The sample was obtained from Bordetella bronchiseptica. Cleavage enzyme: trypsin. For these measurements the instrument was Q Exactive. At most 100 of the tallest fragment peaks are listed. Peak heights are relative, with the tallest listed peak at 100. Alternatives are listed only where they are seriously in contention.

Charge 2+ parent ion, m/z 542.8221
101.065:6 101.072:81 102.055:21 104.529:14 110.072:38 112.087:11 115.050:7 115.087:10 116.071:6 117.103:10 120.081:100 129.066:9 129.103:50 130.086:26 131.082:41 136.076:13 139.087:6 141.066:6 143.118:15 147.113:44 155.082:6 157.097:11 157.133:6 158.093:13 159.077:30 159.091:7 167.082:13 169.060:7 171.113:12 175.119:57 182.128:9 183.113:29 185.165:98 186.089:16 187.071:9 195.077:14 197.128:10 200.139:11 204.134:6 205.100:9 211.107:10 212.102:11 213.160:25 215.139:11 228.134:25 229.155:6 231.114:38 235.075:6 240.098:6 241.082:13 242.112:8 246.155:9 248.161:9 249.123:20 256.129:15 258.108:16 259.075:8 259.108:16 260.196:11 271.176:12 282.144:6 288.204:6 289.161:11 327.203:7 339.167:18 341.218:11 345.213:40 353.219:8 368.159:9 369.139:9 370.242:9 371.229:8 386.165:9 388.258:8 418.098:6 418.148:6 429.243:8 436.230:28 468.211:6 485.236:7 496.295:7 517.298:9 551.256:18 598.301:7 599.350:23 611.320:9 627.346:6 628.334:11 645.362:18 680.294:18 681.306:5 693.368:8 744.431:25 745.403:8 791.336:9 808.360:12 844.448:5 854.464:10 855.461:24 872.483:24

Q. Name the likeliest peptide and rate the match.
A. IVQVQEQLK (prob. 99%)

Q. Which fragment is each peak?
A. y1 = 147.113 | y2 = 260.196 | y3 = 388.258 | y4 = 517.298 | y5 = 645.362 | y6 = 744.431 | y7 = 872.483 | b2 = 213.160 | b3 = 341.218 | y1-H2O = 129.103 | y1-NH3 = 130.086 | y3-NH3 = 371.229 | y5-H2O = 627.346 | y5-NH3 = 628.334 | y7-H2O = 854.464 | y7-NH3 = 855.461 | a2 = 185.165 | int(VQV) = 327.203 | int(QEQ-H2O) = 368.159 | int(QEQ) = 386.165 | int(QVQE) = 485.236 | imm. Q = 101.072 | imm. E = 102.055

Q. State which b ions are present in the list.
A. b2 and b3.

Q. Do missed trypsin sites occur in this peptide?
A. It has none.

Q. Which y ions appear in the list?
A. y1, y2, y3, y4, y5, y6 and y7.

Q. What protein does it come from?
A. Alanine--tRNA ligase (alaS, Q7WHL6), residues 729 to 737.